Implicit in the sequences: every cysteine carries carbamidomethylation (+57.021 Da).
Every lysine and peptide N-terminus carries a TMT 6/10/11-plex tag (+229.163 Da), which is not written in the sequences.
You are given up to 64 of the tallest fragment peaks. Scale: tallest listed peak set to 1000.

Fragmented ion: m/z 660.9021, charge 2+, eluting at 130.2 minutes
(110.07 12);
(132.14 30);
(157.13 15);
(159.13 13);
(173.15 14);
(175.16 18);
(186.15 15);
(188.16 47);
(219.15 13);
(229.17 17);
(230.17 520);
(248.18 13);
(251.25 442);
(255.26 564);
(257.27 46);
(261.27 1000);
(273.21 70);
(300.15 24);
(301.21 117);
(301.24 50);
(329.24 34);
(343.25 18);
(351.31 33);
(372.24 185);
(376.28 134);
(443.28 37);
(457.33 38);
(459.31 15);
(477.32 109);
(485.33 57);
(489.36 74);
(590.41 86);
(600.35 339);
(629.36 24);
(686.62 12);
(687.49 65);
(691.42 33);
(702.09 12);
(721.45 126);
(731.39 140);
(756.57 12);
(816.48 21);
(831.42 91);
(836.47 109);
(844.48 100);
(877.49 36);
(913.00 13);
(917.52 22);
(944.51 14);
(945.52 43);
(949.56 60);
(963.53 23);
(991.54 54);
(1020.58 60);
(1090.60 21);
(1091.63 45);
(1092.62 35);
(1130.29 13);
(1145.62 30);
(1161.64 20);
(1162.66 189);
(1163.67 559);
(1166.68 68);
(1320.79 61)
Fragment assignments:
376.28,y1
477.32,y2
590.41,y3
721.45,y4
836.47,y5
949.56,y6
301.21,b1
372.24,b2
485.33,b3
600.35,b4
731.39,b5
844.48,b6
945.52,b7
459.31,y2-H2O
273.21,a1
457.33,a3
816.48,a6
1320.79,precursor
300.15,internal AID
230.17,intact tag
Putative peptide: AAIDMLTK (confidence 80%); alternatively AALDMLTK (confidence 20%)

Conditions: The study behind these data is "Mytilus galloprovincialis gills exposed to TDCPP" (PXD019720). Origin (species): Mytilus galloprovincialis. Sample conditions: run type: fraction series; material: gills; mixed conditions: control, solvent control (acetone) and TDCPP 10 µg/L at 7 and 28 days; extract: high pH reversed-phase peptide fraction; fraction: fraction 6. The sample was digested using trypsin. The data come from LTQ Orbitrap Elite.